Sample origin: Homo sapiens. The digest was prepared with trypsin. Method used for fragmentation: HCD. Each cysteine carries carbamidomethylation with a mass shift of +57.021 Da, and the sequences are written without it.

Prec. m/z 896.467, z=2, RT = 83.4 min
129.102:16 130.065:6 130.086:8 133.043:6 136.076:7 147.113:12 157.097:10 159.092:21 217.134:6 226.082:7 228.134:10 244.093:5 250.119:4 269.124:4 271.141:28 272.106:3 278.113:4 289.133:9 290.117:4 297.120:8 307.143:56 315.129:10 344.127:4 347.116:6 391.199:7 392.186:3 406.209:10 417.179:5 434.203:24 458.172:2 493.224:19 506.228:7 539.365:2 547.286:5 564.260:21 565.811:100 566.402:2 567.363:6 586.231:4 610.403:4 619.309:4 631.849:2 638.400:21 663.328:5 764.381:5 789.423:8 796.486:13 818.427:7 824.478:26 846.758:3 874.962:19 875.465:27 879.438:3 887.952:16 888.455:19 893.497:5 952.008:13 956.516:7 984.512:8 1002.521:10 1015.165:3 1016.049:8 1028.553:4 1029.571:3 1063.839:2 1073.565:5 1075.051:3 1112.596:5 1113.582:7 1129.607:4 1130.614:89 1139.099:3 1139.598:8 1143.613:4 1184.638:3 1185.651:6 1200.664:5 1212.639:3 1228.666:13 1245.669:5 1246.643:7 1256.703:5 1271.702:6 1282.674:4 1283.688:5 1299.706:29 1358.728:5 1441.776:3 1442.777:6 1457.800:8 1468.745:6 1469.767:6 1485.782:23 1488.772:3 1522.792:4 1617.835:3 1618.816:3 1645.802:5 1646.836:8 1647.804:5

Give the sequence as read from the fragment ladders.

The precursor, m/z 896.467 with charge state 2+, has neutral mass 1790.919 Da.

y-ion ladder, read starting at the C-terminus, from H2O plus a proton (19.018):
y1 147.113: +128.095 = K
y2 307.143: +160.030 = C(+57.02)
y3 493.224: +186.081 = W
y4 564.260: +71.036 = A
y5 663.328: +99.068 = V
y6 764.381: +101.053 = T
y ion 1130.614: +366.233 = a gap, left open
y ion 1358.728: +228.114 = possibly D + L/I, or E + V
What remains between the final y ion and the whole peptide (MH+)? 433.20 = a gap, left open

b series (read from the N-terminus; start 1.007, a proton):
b ion 157.097: +156.090 = possibly R, or G + V
b ion 271.141: +114.044 = N
b ion 434.203: +163.062 = Y
b ion 547.286: +113.083 = L/I
b ion 1028.553: +481.267 = a gap, left open
b ion 1129.607: +101.054 = T
b ion 1228.666: +99.059 = V
b ion 1299.706: +71.040 = A
b ion 1485.782: +186.076 = W
b ion 1645.802: +160.020 = C(+57.02)
From the last b ion to the whole peptide (MH+ - H2O): 128.11 = K

Across the two ladders, b 547.286 to the complement of y 1130.614: 115.03 = D

These singly charged ions give only part of the sequence: [gap 156.090]NYLD[gap 366.233]TVAWCK. Any L could be I.

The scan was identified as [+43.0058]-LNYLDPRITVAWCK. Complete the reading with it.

156.090 = [+43.0058]-L (calculated 156.090)
366.233 = PRI (calculated 366.238)
Its calculated mass is 1790.914 Da, and the precursor gives 1790.919.

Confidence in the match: 99%
Identified fragments: a1 = 129.102, y1-NH3 = 130.086, Imm-C(cam) = 133.043, Imm-Y = 136.076, y1 = 147.113, b1 = 157.097, Imm-W = 159.092, NY-CO internal = 250.119, b2 = 271.141, NY internal = 278.113, y2-H2O = 289.133, y2-NH3 = 290.117, y2 = 307.143, WC internal = 347.116, NYL internal = 391.199, a3 = 406.209, b3-NH3 = 417.179, b3 = 434.203, y3 = 493.224, NYLD internal = 506.228, b4 = 547.286, y4 = 564.260, y9 2+ = 565.811, PRITV internal = 567.363, PRITVA internal = 638.400, y5 = 663.328, y6 = 764.381, y13 2+ = 818.427, parent-NH3 2+ = 887.952, parent-NH3 2+ isotope = 888.455, b8 = 1028.553, y9-H2O = 1112.596, y9-NH3 = 1113.582, b9 = 1129.607, y9 = 1130.614, b10 = 1228.666, b11-NH3 = 1282.674, b11-NH3 isotope = 1283.688, b11 = 1299.706, y11 = 1358.728, a12 = 1457.800, b12-NH3 = 1468.745, b12 = 1485.782, y13-H2O = 1617.835, y13-NH3 = 1618.816, b13 = 1645.802